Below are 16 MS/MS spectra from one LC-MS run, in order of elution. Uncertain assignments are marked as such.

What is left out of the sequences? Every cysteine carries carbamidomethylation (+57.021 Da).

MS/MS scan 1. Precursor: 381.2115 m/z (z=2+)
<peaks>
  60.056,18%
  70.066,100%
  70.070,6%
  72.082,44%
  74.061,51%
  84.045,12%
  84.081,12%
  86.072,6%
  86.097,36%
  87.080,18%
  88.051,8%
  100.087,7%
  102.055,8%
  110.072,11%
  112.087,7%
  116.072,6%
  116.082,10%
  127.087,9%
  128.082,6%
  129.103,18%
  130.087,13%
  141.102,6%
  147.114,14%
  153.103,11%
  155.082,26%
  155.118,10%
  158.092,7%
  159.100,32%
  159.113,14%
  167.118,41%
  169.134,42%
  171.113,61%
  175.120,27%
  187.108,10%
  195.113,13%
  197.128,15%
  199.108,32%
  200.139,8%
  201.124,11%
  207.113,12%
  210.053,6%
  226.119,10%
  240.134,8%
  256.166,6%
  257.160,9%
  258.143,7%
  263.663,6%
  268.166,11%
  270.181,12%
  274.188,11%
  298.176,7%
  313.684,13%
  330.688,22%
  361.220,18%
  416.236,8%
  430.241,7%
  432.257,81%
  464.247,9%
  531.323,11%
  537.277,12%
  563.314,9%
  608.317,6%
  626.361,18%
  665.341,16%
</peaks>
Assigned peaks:
y1: 175.120
y2: 274.188
y3: 361.220
y5: 563.314
y6 2+: 330.688
b2: 199.108
y1-NH3: 158.092
y2-NH3: 257.160
a1: 74.061
a2: 171.113
imm. P: 70.066
imm. V: 72.082
imm. R-NH3: 112.087
Best hit: TPTTSVR
Confidence: more likely than not, 70%
Also possible: ETLGSVR (less likely, 5%); something else (less likely, 25%)

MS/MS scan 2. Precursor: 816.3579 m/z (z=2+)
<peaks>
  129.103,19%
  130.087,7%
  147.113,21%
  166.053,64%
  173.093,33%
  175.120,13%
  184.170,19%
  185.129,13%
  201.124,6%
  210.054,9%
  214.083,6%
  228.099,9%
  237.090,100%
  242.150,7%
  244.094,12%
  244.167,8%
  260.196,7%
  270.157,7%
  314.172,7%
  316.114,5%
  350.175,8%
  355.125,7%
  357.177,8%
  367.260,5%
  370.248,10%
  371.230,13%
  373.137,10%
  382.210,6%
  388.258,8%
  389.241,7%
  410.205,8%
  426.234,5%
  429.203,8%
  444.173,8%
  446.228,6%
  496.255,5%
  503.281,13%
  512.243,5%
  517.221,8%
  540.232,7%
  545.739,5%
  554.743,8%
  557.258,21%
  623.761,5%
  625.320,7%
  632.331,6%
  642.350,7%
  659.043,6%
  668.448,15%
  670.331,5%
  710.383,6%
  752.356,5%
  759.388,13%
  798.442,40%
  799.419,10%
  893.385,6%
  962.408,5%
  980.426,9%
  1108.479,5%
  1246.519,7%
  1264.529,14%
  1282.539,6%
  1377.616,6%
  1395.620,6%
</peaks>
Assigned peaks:
y1: 166.053
y2: 237.090
y3: 350.175
b12: 1108.479
b12 2+: 554.743
b14: 1282.539
b15: 1395.620
y2-CH4SO: 173.093
y11-H2O: 980.426
b11-H2O 2+: 517.221
b12-H2O 2+: 545.739
b14-H2O: 1264.529
b15-H2O: 1377.616
Best hit: KSDDTSTGASTGSSIAM[+15.9949]
Confidence: more likely than not, 80%
Also possible: something else (less likely, 20%)

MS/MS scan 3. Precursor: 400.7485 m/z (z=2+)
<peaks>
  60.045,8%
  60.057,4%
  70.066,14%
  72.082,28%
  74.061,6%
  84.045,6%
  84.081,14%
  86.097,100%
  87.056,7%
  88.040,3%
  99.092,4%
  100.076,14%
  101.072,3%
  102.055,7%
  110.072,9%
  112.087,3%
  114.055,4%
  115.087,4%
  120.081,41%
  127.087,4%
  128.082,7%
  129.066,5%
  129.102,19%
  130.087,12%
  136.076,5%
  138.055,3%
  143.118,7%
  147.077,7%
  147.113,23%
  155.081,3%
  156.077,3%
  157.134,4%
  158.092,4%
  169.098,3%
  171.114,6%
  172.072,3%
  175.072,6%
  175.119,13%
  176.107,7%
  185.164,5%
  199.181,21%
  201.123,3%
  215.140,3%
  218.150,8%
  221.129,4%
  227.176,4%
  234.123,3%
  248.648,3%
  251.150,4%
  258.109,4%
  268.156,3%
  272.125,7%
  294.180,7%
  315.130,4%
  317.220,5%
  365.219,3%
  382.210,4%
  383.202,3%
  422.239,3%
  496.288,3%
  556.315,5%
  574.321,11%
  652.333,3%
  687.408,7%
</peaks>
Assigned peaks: none made
Best hit: no reliable match

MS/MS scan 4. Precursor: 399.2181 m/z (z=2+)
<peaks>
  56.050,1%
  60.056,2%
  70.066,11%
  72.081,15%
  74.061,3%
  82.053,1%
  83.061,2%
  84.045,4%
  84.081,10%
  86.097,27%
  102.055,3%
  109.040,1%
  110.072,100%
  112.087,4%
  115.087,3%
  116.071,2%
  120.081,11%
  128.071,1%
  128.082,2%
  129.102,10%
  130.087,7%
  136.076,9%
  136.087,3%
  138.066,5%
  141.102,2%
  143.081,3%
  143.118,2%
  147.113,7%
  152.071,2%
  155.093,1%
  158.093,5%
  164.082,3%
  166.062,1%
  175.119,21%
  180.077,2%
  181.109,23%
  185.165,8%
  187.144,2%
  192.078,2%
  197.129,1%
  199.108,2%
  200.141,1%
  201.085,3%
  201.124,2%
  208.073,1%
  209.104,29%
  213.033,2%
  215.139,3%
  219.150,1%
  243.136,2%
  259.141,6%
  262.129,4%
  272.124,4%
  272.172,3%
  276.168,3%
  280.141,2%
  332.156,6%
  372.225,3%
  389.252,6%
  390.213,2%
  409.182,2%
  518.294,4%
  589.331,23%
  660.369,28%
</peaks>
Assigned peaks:
y1: 175.119
y2: 276.168
y3: 389.252
y4: 518.294
y5: 589.331
b2: 209.104
b3: 280.141
b4: 409.182
y1-NH3: 158.093
y2-NH3: 259.141
y3-NH3: 372.225
b3-H2O: 262.129
a2: 181.109
prec-H2O 2+: 390.213
internal IT-CO: 187.144
internal IT-H2O: 197.129
internal AE: 201.085
internal IT: 215.139
internal EI: 243.136
imm. T: 74.061
imm. E-H2O: 84.045
imm. L/I: 86.097
imm. E: 102.055
imm. H: 110.072
imm. R-NH3: 112.087
Best hit: AHAEITR
Confidence: more likely than not, 65%
Also possible: HAAEITR (less likely, 10%); something else (less likely, 25%)

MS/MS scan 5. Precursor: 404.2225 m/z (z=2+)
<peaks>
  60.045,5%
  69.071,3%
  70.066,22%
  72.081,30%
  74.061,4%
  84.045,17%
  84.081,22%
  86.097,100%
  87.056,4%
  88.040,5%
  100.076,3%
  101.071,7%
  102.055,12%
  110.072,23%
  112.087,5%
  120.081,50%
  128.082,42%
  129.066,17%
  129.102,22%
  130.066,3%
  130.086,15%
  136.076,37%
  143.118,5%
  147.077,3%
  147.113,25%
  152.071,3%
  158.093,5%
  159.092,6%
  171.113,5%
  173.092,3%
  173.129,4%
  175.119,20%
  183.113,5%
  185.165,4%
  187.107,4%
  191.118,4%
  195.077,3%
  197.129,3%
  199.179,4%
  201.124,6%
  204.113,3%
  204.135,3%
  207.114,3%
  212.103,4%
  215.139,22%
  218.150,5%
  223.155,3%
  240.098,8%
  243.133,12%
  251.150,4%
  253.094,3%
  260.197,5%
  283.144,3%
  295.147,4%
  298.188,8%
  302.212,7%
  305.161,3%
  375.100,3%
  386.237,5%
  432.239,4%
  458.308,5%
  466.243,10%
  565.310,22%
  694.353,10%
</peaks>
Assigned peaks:
y1: 175.119
y4: 466.243
y5: 565.310
y6: 694.353
b2: 243.133
y1-NH3: 158.093
y2-NH3: 305.161
a2: 215.139
imm. S: 60.045
imm. V: 72.081
imm. E-H2O: 84.045
imm. L/I: 86.097
imm. E: 102.055
imm. R-NH3: 112.087
imm. F: 120.081
Best hit: IEVGSFR
Confidence: about even, 60%
Also possible: something else (about even, 40%)

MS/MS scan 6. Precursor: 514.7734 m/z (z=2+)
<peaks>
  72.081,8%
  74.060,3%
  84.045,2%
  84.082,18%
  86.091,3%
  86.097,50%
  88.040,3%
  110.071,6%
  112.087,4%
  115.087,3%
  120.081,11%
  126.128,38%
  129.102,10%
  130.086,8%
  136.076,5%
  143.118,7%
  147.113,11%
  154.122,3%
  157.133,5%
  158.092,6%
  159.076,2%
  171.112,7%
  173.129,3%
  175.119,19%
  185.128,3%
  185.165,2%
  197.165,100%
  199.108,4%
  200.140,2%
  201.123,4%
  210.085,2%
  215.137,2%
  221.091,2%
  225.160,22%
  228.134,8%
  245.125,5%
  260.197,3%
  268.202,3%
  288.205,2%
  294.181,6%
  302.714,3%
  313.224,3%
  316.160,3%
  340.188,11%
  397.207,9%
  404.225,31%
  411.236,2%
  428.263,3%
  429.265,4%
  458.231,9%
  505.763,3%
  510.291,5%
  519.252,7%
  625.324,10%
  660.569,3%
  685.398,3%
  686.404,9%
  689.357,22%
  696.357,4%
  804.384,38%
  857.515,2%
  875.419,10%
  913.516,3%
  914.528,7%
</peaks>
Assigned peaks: none made
Best hit: no confident match

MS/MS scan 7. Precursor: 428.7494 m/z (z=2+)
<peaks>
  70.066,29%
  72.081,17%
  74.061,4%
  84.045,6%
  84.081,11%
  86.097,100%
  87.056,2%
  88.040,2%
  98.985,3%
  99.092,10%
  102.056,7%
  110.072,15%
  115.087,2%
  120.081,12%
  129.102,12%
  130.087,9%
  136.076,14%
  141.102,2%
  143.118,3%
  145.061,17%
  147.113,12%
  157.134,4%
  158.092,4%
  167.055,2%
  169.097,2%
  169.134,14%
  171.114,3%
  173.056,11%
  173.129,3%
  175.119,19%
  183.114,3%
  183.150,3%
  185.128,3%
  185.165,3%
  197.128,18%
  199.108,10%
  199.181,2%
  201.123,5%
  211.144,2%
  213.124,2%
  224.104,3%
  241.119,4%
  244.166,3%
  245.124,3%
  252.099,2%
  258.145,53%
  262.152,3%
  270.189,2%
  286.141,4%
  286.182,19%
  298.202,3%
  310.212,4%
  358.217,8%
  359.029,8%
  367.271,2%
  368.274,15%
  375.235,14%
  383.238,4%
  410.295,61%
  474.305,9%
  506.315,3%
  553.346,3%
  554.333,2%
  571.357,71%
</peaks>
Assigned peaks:
y1: 175.119
y2: 262.152
y3: 375.235
y4: 474.305
y5: 571.357
y5 2+: 286.182
b3: 286.141
y1-NH3: 158.092
y2-NH3: 245.124
y5-H2O: 553.346
y5-NH3: 554.333
a3: 258.145
internal PV-CO: 169.134
internal PT-CO: 171.114
internal LS-CO: 173.129
internal LS-H2O: 183.114
internal PV: 197.128
internal PT: 199.108
internal LS: 201.123
internal PVL: 310.212
imm. P: 70.066
imm. V: 72.081
imm. T: 74.061
imm. L/I: 86.097
Best hit: SPTPVLSR
Confidence: more likely than not, 75%
Also possible: something else (less likely, 25%)

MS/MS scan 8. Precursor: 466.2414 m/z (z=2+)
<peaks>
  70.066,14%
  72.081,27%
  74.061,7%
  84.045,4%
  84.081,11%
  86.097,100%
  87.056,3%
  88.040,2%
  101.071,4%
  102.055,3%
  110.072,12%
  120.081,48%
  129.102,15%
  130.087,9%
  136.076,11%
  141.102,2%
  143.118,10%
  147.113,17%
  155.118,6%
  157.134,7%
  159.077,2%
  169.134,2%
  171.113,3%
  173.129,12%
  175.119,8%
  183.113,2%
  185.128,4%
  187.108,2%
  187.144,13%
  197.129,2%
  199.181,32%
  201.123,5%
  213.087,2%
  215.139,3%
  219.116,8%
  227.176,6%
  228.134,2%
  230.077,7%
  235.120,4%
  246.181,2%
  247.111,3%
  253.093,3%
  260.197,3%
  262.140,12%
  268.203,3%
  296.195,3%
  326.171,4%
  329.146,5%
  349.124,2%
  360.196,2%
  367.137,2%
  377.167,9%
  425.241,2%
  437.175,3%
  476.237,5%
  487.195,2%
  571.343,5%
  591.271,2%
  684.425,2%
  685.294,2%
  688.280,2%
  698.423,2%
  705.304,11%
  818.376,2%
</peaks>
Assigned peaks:
y1: 147.113
y2: 262.140
y3: 377.167
y4: 476.237
b2: 228.134
y1-H2O: 129.102
y1-NH3: 130.087
imm. V: 72.081
imm. Q-NH3: 84.045
imm. K-NH3: 84.081
imm. L/I: 86.097
imm. D: 88.040
imm. Q: 101.071
Best hit: VQDLVDDK
Confidence: about even, 60%
Also possible: something else (about even, 40%)

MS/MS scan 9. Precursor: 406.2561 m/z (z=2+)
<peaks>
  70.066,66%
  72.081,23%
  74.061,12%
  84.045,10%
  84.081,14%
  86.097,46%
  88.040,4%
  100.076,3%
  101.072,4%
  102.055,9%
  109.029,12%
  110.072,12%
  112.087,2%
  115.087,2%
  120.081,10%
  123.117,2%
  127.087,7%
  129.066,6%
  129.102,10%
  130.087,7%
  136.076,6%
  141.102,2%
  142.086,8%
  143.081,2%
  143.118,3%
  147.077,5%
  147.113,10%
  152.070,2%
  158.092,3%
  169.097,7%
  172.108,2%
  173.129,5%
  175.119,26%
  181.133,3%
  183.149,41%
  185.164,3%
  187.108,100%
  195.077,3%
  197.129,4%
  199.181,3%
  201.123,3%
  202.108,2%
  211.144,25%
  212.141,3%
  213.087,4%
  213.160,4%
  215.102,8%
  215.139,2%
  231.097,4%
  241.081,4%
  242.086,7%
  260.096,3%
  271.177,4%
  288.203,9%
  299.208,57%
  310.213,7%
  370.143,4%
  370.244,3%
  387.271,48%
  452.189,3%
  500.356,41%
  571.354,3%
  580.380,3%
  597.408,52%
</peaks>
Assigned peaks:
y1: 175.119
y2: 288.203
y3: 387.271
y4: 500.356
y5: 597.408
y5 2+: 299.208
b2: 215.102
y1-NH3: 158.092
y2-NH3: 271.177
y3-NH3: 370.244
y5-NH3: 580.380
a1: 88.040
a2: 187.108
internal PL-CO: 183.149
internal LV-CO: 185.164
internal VP: 197.129
internal PL: 211.144
internal LV: 213.160
internal VPL: 310.213
imm. P: 70.066
imm. V: 72.081
imm. L/I: 86.097
imm. R-NH3: 112.087
Best hit: DVPLVLR
Confidence: highly likely, 85%
Also possible: something else (less likely, 15%)
Precursor error: +1.6 ppm
Cleavages seen: 5 of 6
From protein: Acyltransferase (CELE_Y53G8B.2, Q9N4S3)
Residues: 334-340
Order taken from the database: D1-V2

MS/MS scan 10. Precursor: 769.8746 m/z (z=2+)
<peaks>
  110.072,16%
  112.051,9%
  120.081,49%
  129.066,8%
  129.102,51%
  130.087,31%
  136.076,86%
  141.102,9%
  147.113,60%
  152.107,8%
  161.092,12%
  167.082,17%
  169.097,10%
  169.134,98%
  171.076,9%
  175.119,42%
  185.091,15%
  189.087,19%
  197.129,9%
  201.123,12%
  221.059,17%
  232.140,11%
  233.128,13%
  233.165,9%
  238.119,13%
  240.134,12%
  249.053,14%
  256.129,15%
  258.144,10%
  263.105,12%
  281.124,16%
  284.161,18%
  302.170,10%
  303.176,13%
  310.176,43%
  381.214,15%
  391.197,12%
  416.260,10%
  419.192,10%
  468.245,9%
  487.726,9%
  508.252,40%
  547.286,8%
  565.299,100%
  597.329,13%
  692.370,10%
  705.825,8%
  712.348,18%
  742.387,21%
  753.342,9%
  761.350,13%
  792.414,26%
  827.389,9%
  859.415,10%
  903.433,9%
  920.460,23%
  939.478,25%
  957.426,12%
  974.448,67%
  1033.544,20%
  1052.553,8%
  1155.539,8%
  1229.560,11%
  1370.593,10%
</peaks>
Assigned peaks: none made
Best hit: unidentified

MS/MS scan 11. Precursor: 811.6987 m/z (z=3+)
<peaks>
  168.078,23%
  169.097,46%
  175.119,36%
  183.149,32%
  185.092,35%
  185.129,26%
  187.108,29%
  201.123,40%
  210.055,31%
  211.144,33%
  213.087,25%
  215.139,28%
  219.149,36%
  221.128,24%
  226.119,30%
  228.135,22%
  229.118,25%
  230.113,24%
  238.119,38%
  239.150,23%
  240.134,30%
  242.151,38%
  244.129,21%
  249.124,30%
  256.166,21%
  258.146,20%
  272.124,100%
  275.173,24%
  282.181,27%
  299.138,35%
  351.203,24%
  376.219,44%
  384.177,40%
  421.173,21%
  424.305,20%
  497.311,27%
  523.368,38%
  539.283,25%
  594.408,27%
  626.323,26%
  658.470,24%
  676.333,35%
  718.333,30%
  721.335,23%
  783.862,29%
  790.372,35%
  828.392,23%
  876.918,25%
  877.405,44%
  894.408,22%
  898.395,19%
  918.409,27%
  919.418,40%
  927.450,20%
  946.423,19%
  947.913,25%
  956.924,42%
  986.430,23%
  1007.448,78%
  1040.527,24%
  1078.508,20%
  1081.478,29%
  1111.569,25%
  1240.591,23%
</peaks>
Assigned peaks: none made
Best hit: unknown

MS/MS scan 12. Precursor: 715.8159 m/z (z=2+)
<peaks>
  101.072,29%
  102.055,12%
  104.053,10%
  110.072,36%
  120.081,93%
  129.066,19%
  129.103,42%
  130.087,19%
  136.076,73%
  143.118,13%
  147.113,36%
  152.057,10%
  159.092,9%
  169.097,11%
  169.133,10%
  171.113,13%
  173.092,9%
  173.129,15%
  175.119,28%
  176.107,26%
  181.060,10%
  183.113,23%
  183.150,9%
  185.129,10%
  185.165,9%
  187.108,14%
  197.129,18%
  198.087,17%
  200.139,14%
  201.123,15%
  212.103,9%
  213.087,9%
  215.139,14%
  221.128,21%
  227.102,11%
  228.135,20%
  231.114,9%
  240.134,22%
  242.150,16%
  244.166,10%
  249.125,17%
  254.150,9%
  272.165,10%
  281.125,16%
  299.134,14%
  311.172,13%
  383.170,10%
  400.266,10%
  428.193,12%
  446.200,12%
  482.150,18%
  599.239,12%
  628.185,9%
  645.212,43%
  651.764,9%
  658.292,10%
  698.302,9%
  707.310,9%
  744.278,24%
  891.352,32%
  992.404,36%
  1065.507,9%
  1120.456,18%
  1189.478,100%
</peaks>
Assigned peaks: none made
Best hit: not identified

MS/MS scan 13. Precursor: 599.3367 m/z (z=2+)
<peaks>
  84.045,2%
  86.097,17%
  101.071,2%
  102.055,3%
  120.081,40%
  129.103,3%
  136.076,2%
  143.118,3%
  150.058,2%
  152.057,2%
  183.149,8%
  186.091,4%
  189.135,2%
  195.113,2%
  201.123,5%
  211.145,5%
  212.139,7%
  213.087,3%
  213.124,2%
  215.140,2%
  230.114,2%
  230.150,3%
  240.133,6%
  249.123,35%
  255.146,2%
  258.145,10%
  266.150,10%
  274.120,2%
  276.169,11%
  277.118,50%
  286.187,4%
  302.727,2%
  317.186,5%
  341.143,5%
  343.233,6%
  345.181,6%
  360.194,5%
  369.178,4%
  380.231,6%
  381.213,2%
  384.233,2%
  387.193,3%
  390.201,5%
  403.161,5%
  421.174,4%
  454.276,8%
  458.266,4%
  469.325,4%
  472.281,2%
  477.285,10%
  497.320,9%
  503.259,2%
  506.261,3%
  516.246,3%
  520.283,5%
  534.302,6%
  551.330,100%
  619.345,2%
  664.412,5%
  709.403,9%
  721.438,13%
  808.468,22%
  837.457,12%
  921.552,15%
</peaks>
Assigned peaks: none made
Best hit: unidentified

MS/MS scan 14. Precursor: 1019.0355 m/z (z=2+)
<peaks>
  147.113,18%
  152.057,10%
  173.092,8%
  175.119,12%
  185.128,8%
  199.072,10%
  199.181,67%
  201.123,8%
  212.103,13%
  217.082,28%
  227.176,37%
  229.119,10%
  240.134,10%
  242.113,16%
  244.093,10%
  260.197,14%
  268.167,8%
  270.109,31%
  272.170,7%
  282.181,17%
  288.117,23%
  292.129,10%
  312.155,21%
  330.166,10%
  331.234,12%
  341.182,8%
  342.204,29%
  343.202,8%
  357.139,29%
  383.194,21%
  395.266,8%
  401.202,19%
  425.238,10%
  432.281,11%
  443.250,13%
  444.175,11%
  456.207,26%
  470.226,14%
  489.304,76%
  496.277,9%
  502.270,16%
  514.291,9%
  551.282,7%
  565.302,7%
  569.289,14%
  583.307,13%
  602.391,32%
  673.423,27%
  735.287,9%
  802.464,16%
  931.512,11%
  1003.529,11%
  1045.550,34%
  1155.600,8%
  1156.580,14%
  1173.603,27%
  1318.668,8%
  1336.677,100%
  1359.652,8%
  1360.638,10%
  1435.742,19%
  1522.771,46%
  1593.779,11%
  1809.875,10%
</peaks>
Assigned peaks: none made
Best hit: none found

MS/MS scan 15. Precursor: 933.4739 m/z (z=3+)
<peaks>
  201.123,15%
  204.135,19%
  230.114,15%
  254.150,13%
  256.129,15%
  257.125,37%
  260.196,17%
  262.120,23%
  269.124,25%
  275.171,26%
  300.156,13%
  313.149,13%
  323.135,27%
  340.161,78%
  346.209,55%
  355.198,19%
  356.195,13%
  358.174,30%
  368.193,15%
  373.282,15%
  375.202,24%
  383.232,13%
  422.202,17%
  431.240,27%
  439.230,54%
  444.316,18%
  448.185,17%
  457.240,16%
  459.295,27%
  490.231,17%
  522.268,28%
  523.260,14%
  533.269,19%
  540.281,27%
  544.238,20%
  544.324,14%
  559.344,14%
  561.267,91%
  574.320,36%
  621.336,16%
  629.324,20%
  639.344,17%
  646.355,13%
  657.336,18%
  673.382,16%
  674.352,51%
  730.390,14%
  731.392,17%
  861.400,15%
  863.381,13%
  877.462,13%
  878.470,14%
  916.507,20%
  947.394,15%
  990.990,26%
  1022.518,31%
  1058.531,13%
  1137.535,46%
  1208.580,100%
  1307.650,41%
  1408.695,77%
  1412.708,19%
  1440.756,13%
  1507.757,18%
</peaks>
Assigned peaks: none made
Best hit: no reliable match

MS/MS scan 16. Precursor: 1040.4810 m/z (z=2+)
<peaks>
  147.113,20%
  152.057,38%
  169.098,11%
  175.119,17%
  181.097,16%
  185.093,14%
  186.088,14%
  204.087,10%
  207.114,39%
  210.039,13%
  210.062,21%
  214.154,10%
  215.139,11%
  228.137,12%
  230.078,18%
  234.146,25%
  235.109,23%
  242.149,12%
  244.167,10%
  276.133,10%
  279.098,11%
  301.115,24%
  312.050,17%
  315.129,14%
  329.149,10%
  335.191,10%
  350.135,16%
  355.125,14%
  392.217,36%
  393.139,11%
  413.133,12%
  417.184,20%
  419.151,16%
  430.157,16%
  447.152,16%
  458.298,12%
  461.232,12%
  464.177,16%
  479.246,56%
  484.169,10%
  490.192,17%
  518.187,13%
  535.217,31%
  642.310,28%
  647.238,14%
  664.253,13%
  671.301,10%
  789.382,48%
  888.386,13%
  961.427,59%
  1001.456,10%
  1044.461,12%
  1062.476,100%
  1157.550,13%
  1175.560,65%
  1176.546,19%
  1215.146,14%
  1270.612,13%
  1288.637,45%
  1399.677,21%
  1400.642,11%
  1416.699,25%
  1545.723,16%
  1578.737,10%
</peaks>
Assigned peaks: none made
Best hit: unknown

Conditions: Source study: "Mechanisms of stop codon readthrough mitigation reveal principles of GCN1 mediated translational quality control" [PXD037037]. Species in the dataset: Caenorhabditis elegans and Homo sapiens. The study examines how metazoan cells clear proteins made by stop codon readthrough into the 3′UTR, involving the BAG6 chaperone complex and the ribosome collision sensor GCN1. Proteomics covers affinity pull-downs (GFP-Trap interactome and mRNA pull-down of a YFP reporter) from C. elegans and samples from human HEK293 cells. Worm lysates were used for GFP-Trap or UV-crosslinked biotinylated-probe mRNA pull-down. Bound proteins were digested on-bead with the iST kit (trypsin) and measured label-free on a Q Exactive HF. Proteolysis: trypsin. Spectra were acquired by HCD fragmentation; the instrument was Q Exactive HF.